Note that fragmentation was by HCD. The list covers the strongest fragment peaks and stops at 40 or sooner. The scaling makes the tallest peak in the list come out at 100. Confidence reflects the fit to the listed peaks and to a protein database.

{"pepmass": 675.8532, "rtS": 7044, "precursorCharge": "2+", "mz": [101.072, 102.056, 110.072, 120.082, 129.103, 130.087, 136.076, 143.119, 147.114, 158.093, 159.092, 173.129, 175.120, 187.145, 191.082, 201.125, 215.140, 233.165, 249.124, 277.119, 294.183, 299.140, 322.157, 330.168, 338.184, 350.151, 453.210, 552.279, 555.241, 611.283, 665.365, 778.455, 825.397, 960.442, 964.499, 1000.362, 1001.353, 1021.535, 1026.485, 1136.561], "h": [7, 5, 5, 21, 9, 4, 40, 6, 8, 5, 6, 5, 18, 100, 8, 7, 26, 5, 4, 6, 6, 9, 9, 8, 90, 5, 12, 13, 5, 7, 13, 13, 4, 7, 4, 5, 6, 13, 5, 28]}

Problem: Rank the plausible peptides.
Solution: TLDGGELIVN[+0.9840]YR
Chance of being right: 0.99

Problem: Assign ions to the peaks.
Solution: [(175.120, "y1+"), (338.184, "y2+"), (453.210, "y3+"), (552.279, "y4+"), (665.365, "y5+"), (778.455, "y6+"), (1021.535, "y9+"), (1136.561, "y10+"), (215.140, "b2+"), (330.168, "b3+"), (158.093, "y1-NH3+"), (555.241, "b6-H2O+"), (187.145, "a2+"), (102.056, "immonium E"), (136.076, "immonium Y")]

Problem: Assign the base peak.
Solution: m/z: 187.145 | Ion: a2+ | Description: the first 2 residues (TL), charge 1+, minus CO

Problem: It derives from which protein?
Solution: Galactose mutarotase (GALM, Q96C23), residues 151 to 162.

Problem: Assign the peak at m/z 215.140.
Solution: mz=215.140; ion=b2+; description=the first 2 residues (TL), charge 1+